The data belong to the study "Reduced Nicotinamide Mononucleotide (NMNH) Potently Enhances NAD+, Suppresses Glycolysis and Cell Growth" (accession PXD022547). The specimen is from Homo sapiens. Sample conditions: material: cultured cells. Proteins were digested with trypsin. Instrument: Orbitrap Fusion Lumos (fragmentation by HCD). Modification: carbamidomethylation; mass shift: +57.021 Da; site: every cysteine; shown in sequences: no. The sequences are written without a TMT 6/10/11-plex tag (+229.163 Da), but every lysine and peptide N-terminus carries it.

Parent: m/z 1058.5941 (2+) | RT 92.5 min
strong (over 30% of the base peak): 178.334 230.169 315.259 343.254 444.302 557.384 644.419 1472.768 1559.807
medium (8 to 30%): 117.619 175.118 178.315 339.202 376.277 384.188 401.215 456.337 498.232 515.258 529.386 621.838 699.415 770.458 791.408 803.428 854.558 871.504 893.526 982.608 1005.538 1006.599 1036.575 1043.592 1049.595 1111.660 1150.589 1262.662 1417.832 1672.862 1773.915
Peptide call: ITISPLQELTLYNPER [firm]
Mods: only the fixed ones
Molecular formula: C93[13C]4H159N22[15N]O29
Calculated monoisotopic mass: 2115.1779 Da
Precursor mass error: -2.0 ppm
Intensity explained: 73%
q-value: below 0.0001
Measured neutral mass: 2115.174 Da
Order not fixed by the main ion series: P5-L6, L9-T10, L11-Y12, P14-E15
Assigned peaks:
175.118 y1 +R
401.215 y3 +PE
515.258 y4 +N
791.408 y6 +LY
1005.538 y8 +LT
1262.662 y10 +QE
1472.768 y12 +PL
1559.807 y13 +S
1672.862 y14 +I
1773.915 y15 +T
343.254 b1 +I
444.302 b2 +T
557.384 b3 +I
644.419 b4 +S
854.558 b6 +PL
982.608 b7 +Q
1111.660 b8 +E
384.188 y3-NH3
498.232 y4-NH3
315.259 a1
529.386 a3
1049.595 precursor-H2O^2
339.202 int PLQ
230.169 whole tag